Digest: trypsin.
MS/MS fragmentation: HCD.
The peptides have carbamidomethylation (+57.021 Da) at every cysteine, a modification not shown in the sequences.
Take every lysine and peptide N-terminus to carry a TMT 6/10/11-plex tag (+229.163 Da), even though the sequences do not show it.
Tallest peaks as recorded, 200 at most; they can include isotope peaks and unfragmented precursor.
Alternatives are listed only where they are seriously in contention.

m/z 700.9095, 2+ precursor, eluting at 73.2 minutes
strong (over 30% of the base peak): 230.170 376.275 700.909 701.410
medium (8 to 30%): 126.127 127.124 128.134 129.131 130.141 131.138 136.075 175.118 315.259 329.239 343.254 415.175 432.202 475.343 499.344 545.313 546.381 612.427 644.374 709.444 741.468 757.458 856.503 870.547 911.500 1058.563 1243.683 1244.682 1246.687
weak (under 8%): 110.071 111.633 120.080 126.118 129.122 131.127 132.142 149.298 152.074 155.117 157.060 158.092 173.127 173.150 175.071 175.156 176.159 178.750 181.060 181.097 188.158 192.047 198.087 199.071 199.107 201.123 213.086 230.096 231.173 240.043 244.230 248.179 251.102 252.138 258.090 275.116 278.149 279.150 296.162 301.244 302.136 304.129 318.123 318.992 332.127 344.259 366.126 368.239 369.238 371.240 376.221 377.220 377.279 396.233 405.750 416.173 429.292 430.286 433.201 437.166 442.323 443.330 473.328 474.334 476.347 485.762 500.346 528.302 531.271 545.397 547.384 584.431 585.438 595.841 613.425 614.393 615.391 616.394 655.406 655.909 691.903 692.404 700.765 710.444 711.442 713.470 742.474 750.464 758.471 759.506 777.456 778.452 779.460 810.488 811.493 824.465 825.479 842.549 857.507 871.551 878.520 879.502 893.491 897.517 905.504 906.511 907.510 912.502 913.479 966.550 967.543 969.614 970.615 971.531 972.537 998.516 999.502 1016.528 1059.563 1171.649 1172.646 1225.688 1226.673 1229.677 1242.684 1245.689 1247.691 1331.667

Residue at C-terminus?
Arginine, written R.

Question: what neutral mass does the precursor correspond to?
The value is 1399.804 Da, the product of (m/z − 1.00728) and 2.

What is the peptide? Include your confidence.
{"ISDVLLVPCR": 0.99}

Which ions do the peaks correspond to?
126.12: tag reporter, 126.13: tag reporter, 127.12: tag reporter, 128.13: tag reporter, 129.13: tag reporter, 130.14: tag reporter, 131.14: tag reporter, 132.14: tag reporter iso1, 158.09: y1-NH3, 175.12: y1, 230.17: intact tag, 231.17: intact tag iso1, 302.14: internal SDV, 315.26: a1, 318.12: y2-NH3, 343.25: b1, 344.26: b1 iso1, 415.18: y3-NH3, 430.29: b2, 432.20: y3, 433.20: y3 iso1, 531.27: y4, 545.31: b3, 644.37: b4, 691.90: precursor-H2O²⁺, 692.40: precursor-H2O²⁺ iso1, 700.91: precursor²⁺, 701.41: precursor²⁺ iso1, 757.46: b5, 842.55: a6, 856.50: y7, 857.51: y7 iso1, 870.55: b6, 871.55: b6 iso1, 969.61: b7, 970.62: b7 iso1, 971.53: y8, 972.54: y8 iso1, 1058.56: y9, 1059.56: y9 iso1

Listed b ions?
b1, b2, b3, b4, b5, b6 and b7.